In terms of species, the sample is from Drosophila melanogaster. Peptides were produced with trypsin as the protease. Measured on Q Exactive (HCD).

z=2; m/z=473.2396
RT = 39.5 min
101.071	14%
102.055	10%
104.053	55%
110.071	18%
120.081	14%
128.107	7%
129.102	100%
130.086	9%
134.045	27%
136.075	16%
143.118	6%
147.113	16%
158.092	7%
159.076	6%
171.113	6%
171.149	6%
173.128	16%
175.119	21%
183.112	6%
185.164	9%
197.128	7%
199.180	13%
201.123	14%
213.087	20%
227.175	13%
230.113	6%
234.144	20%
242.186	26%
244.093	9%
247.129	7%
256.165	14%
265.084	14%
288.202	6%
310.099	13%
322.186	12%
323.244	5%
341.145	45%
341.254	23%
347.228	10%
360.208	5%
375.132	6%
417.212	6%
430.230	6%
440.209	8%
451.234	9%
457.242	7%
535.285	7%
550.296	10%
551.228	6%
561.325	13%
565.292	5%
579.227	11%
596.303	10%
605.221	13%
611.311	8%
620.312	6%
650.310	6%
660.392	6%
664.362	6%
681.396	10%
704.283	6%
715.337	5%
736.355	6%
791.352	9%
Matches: {"LKVPDQMD": "90%"}
Modifications: none; Elemental formula: C40H68N10O14S; Organism: Drosophila melanogaster; Termini: one end was not made by the enzyme; Residues whose order the peaks leave open: L1-K2, P4-Q6
What each peak is:
101.071	14% [Q immonium]
102.055	10% [unknown]
104.053	55% [M immonium]
110.071	18% [unknown]
120.081	14% [unknown]
128.107	7% [unknown]
129.102	100% [unknown]
130.086	9% [unknown]
134.045	27% [y1]
136.075	16% [unknown]
143.118	6% [unknown]
147.113	16% [unknown]
158.092	7% [unknown]
159.076	6% [unknown]
171.113	6% [unknown]
171.149	6% [unknown]
173.128	16% [unknown]
175.119	21% [unknown]
183.112	6% [unknown]
185.164	9% [unknown]
197.128	7% [unknown]
199.180	13% [unknown]
201.123	14% [unknown]
213.087	20% [unknown]
227.175	13% [unknown]
230.113	6% [unknown]
234.144	20% [unknown]
242.186	26% [b2]
244.093	9% [unknown]
247.129	7% [unknown]
256.165	14% [unknown]
265.084	14% [y2]
288.202	6% [unknown]
310.099	13% [unknown]
322.186	12% [unknown]
323.244	5% [b3-18]
341.145	45% [internal PDQ]
341.254	23% [b3]
347.228	10% [unknown]
360.208	5% [unknown]
375.132	6% [y3-18]
417.212	6% [unknown]
430.230	6% [unknown]
440.209	8% [unknown]
451.234	9% [unknown]
457.242	7% [unknown]
535.285	7% [unknown]
550.296	10% [unknown]
551.228	6% [unknown]
561.325	13% [unknown]
565.292	5% [unknown]
579.227	11% [unknown]
596.303	10% [unknown]
605.221	13% [y5]
611.311	8% [unknown]
620.312	6% [unknown]
650.310	6% [unknown]
660.392	6% [unknown]
664.362	6% [b6-17]
681.396	10% [b6]
704.283	6% [y6]
715.337	5% [unknown]
736.355	6% [unknown]
791.352	9% [unknown]